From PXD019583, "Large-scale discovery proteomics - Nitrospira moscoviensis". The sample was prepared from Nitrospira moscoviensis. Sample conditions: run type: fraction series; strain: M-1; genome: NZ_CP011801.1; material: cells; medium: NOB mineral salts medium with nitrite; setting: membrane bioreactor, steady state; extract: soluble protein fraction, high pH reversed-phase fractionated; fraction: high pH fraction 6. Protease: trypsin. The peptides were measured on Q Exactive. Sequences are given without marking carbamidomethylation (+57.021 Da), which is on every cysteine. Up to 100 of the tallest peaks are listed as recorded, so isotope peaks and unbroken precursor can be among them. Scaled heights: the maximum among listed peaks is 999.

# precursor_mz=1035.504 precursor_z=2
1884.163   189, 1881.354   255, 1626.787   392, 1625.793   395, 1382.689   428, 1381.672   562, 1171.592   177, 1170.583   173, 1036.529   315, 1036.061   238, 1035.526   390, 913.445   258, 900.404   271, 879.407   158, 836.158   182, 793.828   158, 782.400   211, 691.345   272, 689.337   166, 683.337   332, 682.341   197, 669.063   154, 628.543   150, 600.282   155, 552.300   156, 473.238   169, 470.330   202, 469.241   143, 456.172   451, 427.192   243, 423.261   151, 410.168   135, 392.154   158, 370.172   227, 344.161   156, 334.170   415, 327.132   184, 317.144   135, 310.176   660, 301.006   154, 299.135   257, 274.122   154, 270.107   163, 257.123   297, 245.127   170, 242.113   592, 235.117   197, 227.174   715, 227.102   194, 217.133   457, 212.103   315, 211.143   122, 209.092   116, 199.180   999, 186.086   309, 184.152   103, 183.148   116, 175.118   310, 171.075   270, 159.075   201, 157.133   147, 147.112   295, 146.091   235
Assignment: TSAGQPFPNGTVMVMEIYK
Conf.: 0.99
Other possibilities: none in contention
Molecular formula: C92H144N22O28S2
Bonds covered: 11 of 18
Protein match: Hemoglobin-like protein HbN (Modular protein) (Modular protein) (NITMOv2_4131, A0A0K2GHS1)
Species: Nitrospira moscoviensis
Identified fragments: 310.176 (y2+); 242.113 (b3-H2O+); 1381.672 (y12+); 1625.793 (y14+); 1626.787 (y14+ M+1); 683.337 (y5+); 257.123 (int. AGQ); 147.112 (y1+); 691.345 (y12++); 900.404 (b9+); 171.075 (b2-H2O+); 913.445 (y7+); 299.135 (b4-H2O+); 427.192 (b5-H2O+); 370.172 (int. PNGT); 782.400 (y6+); 682.341 (y12-H2O++); 1171.592 (y10+ M+1); 1170.583 (y10+); 473.238 (int. VMEI); 552.300 (y4+); 423.261 (y3+); 469.241 (int. PNGTV); 317.144 (b4+)